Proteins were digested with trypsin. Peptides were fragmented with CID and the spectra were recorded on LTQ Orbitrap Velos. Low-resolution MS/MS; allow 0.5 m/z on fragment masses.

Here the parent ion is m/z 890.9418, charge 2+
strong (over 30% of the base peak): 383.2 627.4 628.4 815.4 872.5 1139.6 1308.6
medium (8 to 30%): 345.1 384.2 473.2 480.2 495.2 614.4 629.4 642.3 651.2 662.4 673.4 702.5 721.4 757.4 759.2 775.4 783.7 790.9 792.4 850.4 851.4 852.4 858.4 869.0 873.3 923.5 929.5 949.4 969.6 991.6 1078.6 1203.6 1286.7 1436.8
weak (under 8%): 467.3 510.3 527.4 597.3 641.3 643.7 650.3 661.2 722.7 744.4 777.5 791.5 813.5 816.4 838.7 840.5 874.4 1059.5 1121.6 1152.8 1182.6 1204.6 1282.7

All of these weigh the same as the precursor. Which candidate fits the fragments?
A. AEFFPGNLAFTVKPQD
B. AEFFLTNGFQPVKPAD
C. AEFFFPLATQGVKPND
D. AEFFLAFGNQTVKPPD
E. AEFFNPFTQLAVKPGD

Select C (AEFFFPLATQGVKPND). Totals of matched b and y ions: 5 for A, 5 for B, 17 for C, 4 for D and 4 for E.

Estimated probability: 0.99
Labelled peaks:
345.1 → y3 +PND
473.2 → y4 +K
629.4 → y6 +GV
757.4 → y7 +Q
858.4 → y8 +T
929.5 → y9 +A
1139.6 → y11 +PL
1286.7 → y12 +F
790.9 → y14++ +FF
495.2 → b4
642.3 → b5 +F
852.4 → b7 +PL
923.5 → b8 +A
1152.8 → b10 +TQ
1308.6 → b12 +GV
1436.8 → b13 +K
840.5 → y8-H2O
1121.6 → y11-H2O
721.4 → b6-H2O
815.4 → b15-H2O++
467.3 → a4
614.4 → a5